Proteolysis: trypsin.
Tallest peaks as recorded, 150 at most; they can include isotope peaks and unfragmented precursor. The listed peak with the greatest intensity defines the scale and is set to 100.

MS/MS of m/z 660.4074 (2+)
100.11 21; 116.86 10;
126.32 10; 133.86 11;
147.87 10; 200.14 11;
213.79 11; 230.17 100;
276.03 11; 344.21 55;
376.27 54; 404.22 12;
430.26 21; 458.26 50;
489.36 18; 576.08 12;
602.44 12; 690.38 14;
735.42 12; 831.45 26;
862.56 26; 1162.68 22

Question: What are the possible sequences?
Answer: [+229.1629]-NNPYLIK[+229.1629]
P(correct): 98%

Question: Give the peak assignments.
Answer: 230.17 cleaved tag, 344.21 b1, 376.27 y1, 458.26 b2, 862.56 y5, 831.45 b5, 430.26 a2, 489.36 y2, 602.44 y3

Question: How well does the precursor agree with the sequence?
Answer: The m/z calculates to 660.4080, so the error is -0.9 ppm.

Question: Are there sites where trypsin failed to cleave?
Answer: No.

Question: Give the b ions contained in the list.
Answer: b1, b2 and b5.